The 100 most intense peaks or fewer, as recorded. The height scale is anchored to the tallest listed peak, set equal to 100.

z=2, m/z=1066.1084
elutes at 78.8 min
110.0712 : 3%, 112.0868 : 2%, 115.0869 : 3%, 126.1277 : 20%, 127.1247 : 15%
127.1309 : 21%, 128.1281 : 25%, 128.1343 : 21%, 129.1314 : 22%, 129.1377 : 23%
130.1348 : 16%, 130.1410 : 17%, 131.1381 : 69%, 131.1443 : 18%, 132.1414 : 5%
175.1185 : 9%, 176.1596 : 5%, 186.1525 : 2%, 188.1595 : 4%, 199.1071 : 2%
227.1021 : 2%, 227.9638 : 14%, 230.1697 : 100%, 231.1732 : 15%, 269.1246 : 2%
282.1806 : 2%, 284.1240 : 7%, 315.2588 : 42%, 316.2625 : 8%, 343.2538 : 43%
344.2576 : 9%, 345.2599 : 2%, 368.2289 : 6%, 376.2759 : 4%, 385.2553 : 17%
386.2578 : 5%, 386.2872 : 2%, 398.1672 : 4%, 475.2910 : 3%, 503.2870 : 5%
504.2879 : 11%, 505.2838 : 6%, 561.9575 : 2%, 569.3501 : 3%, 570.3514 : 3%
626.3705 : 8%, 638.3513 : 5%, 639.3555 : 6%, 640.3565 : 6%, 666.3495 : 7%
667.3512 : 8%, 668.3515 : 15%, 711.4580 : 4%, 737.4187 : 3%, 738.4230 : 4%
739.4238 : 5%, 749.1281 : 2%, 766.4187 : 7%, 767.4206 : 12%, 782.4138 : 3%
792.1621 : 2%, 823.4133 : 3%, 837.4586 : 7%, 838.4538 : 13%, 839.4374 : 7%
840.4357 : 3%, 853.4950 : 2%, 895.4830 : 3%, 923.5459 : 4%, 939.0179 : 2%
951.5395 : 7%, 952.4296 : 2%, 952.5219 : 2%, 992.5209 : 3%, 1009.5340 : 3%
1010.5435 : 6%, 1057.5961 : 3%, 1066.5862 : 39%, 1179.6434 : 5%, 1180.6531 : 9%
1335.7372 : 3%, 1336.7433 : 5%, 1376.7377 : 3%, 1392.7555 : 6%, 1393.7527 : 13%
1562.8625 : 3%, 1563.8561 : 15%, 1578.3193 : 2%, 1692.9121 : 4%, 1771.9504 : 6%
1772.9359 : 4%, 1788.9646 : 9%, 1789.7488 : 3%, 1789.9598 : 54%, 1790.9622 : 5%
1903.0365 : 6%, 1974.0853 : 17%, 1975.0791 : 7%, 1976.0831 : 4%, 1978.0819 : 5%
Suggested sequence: (tmt)-LPEGLGGVGIGLGPNGEPLR
Certainty: very high, 99%
Modified residues: a TMT 6/10/11-plex tag on the N-terminus
Formula: C92[13C]4H160N25[15N]O28
Monoisotopic mass: 2130.2000 Da
Intensity explained: 62%
Measured neutral mass: 2130.202 Da
Residues whose order the peaks leave open: P2-E3, G9-I10, P14-E17, P18-L19
Matched peaks:
* 112.0868 = immonium R-NH3
* 126.1277 = tag reporter
* 127.1247 = tag reporter
* 127.1309 = tag reporter
* 128.1281 = tag reporter
* 128.1343 = tag reporter
* 129.1314 = tag reporter
* 129.1377 = tag reporter
* 130.1348 = tag reporter
* 130.1410 = tag reporter
* 131.1381 = tag reporter
* 131.1443 = tag reporter
* 132.1414 = tag reporter isotope
* 175.1185 = y1
* 230.1697 = intact tag
* 231.1732 = intact tag isotope
* 269.1246 = internal GPN
* 284.1240 = internal PEG
* 315.2588 = a1
* 316.2625 = a1 isotope
* 343.2538 = b1
* 344.2576 = b1 isotope
* 345.2599 = b1 2nd isotope
* 368.2289 = y3-NH3
* 385.2553 = y3
* 386.2578 = y3 isotope
* 398.1672 = internal PNGE
* 569.3501 = b3
* 626.3705 = b4
* 667.3512 = y6-H2O
* 782.4138 = y7
* 837.4586 = y18-H2O 2+
* 839.4374 = y8
* 840.4357 = y8 isotope
* 853.4950 = b7
* 952.5219 = y9
* 992.5209 = y10-NH3
* 1009.5340 = y10
* 1057.5961 = prec-NH3 2+
* 1179.6434 = y12
* 1335.7372 = y14
* 1392.7555 = y15
* 1562.8625 = y17
* 1771.9504 = y19-NH3
* 1788.9646 = y19

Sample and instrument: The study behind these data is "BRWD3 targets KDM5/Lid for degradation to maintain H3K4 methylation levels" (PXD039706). Taxonomy: Drosophila melanogaster. Conditions of this sample: material: embryos; time: 18-24 h after egg laying; extract: anti-HA immunoprecipitation; mixed conditions: BRWD3-HA IP and Oregon-R control IP, 3 replicates each. Peptides were generated by digestion with trypsin. Fragmentation was carried out by HCD, with Orbitrap Fusion as the instrument.